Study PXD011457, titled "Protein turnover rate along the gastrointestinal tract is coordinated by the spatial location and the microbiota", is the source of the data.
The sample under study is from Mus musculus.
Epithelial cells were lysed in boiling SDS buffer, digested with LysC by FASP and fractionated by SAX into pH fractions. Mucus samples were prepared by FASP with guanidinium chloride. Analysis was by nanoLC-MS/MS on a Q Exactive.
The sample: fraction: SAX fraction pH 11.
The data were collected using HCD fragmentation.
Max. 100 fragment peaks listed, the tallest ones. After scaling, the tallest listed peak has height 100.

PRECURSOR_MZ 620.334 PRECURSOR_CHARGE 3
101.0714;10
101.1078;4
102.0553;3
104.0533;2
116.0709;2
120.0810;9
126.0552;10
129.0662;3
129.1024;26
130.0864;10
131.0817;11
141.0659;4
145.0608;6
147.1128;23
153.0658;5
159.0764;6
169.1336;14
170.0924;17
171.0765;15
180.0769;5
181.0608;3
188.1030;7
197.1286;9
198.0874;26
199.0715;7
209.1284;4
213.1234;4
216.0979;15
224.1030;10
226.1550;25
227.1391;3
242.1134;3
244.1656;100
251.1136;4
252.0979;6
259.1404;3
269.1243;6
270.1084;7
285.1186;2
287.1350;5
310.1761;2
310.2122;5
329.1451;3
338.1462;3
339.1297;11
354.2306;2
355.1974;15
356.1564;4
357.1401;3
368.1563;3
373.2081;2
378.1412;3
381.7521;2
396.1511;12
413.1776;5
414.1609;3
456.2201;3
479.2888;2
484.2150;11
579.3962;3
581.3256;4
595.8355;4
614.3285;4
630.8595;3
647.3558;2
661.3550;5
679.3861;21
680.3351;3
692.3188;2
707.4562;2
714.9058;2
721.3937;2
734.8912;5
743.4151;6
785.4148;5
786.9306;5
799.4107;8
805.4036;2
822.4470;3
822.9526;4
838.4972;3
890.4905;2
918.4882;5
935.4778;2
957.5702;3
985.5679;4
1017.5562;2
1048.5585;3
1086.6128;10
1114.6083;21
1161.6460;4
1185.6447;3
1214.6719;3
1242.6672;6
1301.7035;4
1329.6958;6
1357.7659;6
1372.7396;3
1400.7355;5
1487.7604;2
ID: QSASGAPVLLRQMFEPK (confident, 99%)
PTMs: none
Backbone bonds with an ion: 12 of 16
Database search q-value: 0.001
Protein: Persulfide dioxygenase ETHE1, mitochondrial (Ethe1, Q9DCM0)
Protein positions: 16-32
Organism: Mus musculus
Observed mass: 1857.980 Da
Termini: one end was not made by the enzyme
Peak identities: 147.1128 -> y1+, 244.1656 -> y2+, 373.2081 -> y3+, 935.4778 -> y7+, 1048.5585 -> y8+, 1161.6460 -> y9+, 581.3256 -> y9++, 630.8595 -> y10++, 1357.7659 -> y11+, 679.3861 -> y11++, 714.9058 -> y12++, 743.4151 -> y13++, 786.9306 -> y14++, 822.4470 -> y15++, 216.0979 -> b2+, 287.1350 -> b3+, 129.1024 -> y1-H2O+, 130.0864 -> y1-NH3+, 226.1550 -> y2-H2O+, 227.1391 -> y2-NH3+, 355.1974 -> y3-H2O+, 198.0874 -> b2-H2O+, 199.0715 -> b2-NH3+, 269.1243 -> b3-H2O+, 270.1084 -> b3-NH3+, 356.1564 -> b4-H2O+, 357.1401 -> b4-NH3+, 413.1776 -> b5-H2O+, 414.1609 -> b5-NH3+, 484.2150 -> b6-H2O+, 680.3351 -> b8-H2O+, 595.8355 -> b12-H2O++, 661.3550 -> b13-H2O++, 734.8912 -> b14-H2O++, 799.4107 -> b15-H2O++, 101.0714 -> a1+, 188.1030 -> a2+, 259.1404 -> a3+, 614.3285 -> prec-H2O+++, 129.0662 -> int. GA, 131.0817 -> int. SA-CO, 141.0659 -> int. SA-H2O, 145.0608 -> int. SG, 159.0764 -> int. SA, 169.1336 -> int. PV-CO, 197.1286 -> int. PV, 310.2122 -> int. PVL, 579.3962 -> int. PVLLR, 707.4562 -> int. PVLLRQ, 101.1078 -> imm K, 102.0553 -> imm E, 104.0533 -> imm M, 120.0810 -> imm F, 822.9526 -> y15++ isotope